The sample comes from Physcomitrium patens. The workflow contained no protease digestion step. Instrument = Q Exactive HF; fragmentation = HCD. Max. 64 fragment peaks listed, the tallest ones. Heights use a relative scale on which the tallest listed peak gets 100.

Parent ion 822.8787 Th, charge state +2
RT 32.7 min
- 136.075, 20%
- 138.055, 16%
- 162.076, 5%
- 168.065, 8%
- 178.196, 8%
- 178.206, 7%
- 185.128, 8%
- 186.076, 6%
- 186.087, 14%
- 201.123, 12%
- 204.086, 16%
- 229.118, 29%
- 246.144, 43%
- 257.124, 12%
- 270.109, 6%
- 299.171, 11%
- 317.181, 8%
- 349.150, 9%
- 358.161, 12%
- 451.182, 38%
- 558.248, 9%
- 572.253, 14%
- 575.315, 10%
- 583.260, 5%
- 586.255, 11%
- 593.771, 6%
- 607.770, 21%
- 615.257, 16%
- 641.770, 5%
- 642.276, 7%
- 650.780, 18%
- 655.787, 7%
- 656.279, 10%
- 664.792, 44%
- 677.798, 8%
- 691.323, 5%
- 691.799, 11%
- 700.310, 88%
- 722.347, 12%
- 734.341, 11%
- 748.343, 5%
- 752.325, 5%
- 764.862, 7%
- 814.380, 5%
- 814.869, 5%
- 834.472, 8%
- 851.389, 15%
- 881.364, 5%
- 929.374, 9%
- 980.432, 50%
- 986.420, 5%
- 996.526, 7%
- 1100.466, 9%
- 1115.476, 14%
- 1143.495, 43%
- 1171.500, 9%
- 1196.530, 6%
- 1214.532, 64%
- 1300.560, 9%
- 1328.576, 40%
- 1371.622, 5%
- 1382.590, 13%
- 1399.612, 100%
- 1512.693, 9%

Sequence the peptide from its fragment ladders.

Since the precursor at m/z 822.8787 has charge 2+, its neutral mass is 1643.743 Da.

Reading from the N-terminal end, the b series starts at a proton (1.007):
b2 229.118: +228.111 = possibly D + L/I, or E + V, or M + P
b3 358.161: +129.043 = E
b? 722.347: +364.186 = residues not identified by this step
b? 851.389: +129.042 = E
b? 980.432: +129.043 = E
b? 1143.495: +163.063 = Y
b? 1214.532: +71.037 = A
b? 1328.576: +114.044 = N
b? 1399.612: +71.036 = A
b? 1512.693: +113.081 = L/I
From the end of the b ladder to the whole peptide (MH+, less water): 114.05 = N

These singly charged ions give only part of the sequence: [gap 228.111]E[gap 364.186]EEYANALN. Read L as L or I.

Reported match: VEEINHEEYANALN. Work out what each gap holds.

The gap of 228.111 is VE, calculated 228.111.
The gap of 364.186 is INH, calculated 364.186.
Peptide mass: 1643.743 Da (calculated).

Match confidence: secure
Fragment assignments: immonium Y = 136.075, int(AL) = 185.128, int(AN) = 186.087, a2 = 201.123, b2 = 229.118, y2 = 246.144, int(ANA) = 257.124, y3-18 = 299.171, y3 = 317.181, int(YAN) = 349.150, b3 = 358.161, b9^2 = 572.253, b10^2 = 607.770, b11-18^2 = 655.787, b11-17^2 = 656.279, b11^2 = 664.792, b12-17^2 = 691.799, b12^2 = 700.310, b6 = 722.347, b13-17^2 = 748.343, b7 = 851.389, b8 = 980.432, b9 = 1143.495, b10-18 = 1196.530, b10 = 1214.532, b11 = 1328.576, a12 = 1371.622, b12-17 = 1382.590, b12 = 1399.612, b13 = 1512.693